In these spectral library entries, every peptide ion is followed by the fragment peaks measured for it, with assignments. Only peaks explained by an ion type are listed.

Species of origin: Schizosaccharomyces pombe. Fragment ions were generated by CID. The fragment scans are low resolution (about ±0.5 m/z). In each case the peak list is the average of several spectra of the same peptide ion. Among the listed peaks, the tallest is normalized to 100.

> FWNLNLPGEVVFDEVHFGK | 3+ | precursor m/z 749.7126
957.70/100 "y17++",
844.10/61 "y15++",
900.60/38 "y16++",
787.00/35 "y14++",
948.60/18 "y17-H2O++ or b16++",
334.00/13 "b2+",
978.30/10 "y8+",
1459.60/10 "y13+",
561.30/9 "b4+",
1077.50/8 "y9+",
788.30/7 "b6+",
448.10/6 "b3+",
658.30/6 "b5-NH3+",
488.30/6 "y4+",
716.30/6 "y6+",
1078.50/5 "y9+ 13C",
1050.60/5 "y18++",
351.10/4 "y3+",
675.20/3 "b5+"
P(correct): 99%

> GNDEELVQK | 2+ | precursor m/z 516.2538
507.20/100 "p-H2O++",
860.40/45 "y7+",
616.30/37 "y5+",
745.40/34 "y6+",
740.40/29 "b7-NH3+",
487.40/29 "y4+",
885.40/28 "b8+",
374.30/23 "y3+",
275.20/23 "y2+",
757.30/21 "b7+",
868.30/15 "b8-NH3+",
258.20/13 "y2-NH3+",
641.20/12 "b6-NH3+",
746.40/11 "y6+ 13C",
416.20/11 "b4+",
287.20/9 "b3+",
545.10/9 "b5+",
398.20/9 "b4-H2O+",
861.50/8 "y7+ 13C",
257.20/8 "y2-H2O+",
488.30/8 "y4+ 13C",
886.40/7 "b8+ 13C",
357.30/7 "y3-NH3+",
172.10/7 "b2+",
640.30/7 "b6-H2O+",
244.20/6 "y4++"
P(correct): 99%

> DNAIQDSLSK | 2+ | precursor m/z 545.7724
677.30/100 "y6+",
537.10/67 "p-H2O++",
790.40/49 "y7+",
301.10/33 "b3+",
861.50/29 "y8+",
230.00/19 "b2+",
414.20/19 "b4+",
678.40/14 "y6+ 13C",
660.30/9 "y6-NH3+",
791.50/9 "y7+ 13C",
434.30/8 "y4+",
397.10/8 "b4-NH3+",
234.20/6 "y2+",
549.30/5 "y5+",
212.00/4 "b2-H2O+",
283.20/4 "b3-H2O+",
944.40/4 "b9+",
857.40/4 "b8+",
657.20/3 "b6+",
840.40/3 "b8-NH3+",
347.30/3 "y3+",
773.40/2 "y7-NH3+",
839.40/2 "b8-H2O+",
661.30/2 "y6-NH3+ 13C",
858.50/2 "b8+ 13C",
550.20/2 "y5+ 13C"
P(correct): 99%

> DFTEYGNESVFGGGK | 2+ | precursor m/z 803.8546
951.40/100 "y10+",
1114.50/93 "y11+",
465.30/61 "y5+",
651.40/47 "y7+",
672.80/39 "y13++",
794.40/35 "p-H2O++",
952.40/28 "y10+ 13C",
1124.40/26 "b10-H2O+",
1115.60/26 "y11+ 13C",
656.30/24 "b5+",
1243.50/21 "y12+",
780.40/20 "y8+",
956.30/20 "b8+",
1142.40/20 "b10+",
894.40/19 "y9+",
638.20/17 "b5-H2O+",
318.30/15 "y4+",
475.20/15 "b4-H2O+",
1289.50/15 "b11+",
939.30/15 "b8-NH3+",
564.30/12 "y6+",
938.30/12 "b8-H2O+",
1244.40/10 "y12+ 13C",
346.20/10 "b3-H2O+",
652.40/9 "y7+ 13C",
628.20/8 "a5+",
1271.50/8 "b11-H2O+",
493.30/8 "b4+",
1344.50/8 "y13+",
622.30/7 "y12++",
713.30/7 "b6+"
P(correct): 99%